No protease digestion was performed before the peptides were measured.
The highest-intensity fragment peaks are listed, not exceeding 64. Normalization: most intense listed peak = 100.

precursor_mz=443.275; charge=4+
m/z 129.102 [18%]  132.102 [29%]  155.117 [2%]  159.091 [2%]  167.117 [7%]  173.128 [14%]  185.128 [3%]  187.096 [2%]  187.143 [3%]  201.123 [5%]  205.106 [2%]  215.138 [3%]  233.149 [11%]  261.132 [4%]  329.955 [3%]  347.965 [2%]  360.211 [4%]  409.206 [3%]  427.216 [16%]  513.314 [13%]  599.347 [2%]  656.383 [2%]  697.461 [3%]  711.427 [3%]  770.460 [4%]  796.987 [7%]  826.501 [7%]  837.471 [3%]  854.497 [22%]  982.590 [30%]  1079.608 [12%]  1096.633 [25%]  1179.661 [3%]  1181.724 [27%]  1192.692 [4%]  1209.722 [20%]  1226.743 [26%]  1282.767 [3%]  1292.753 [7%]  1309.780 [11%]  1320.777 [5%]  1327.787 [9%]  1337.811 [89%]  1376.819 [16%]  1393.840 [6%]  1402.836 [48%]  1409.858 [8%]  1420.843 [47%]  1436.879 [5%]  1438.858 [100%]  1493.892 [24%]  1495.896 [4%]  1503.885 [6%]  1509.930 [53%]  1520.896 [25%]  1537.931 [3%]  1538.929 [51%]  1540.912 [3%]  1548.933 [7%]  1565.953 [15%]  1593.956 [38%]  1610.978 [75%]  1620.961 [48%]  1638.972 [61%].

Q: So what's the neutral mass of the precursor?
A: Applying (m/z − 1.00728) × 4 yields 1769.071 Da.

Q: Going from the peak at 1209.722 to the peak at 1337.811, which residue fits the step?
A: A residue mass of 128.095, that of lysine (K), matches the observed gap of 128.089.

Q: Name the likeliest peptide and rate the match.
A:
1. RRLIWEKNLKTVTL	0.99

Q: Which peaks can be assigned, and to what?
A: y1 (132.102); imm W (159.091); internal TV-CO (173.128); internal TV (201.123); y2-H2O (215.138); y2 (233.149); b12³⁺ (513.314); a6 (826.501); b6-NH3 (837.471); b6 (854.497); b7 (982.590); b8-NH3 (1079.608); b8 (1096.633); a9 (1181.724); b9-NH3 (1192.692); b9 (1209.722); b10-NH3 (1320.777); b10 (1337.811); b11-H2O (1420.843); b11 (1438.858); a12 (1509.930); b12-NH3 (1520.896); b12 (1537.931); a13 (1610.978); b13-H2O (1620.961); b13 (1638.972)

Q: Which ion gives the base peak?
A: m/z 1438.858 is b11: the first 11 residues (RRLIWEKNLKT), charge 1+.

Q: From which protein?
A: Cathepsin S (CTSS, P25326), residues 48 to 61.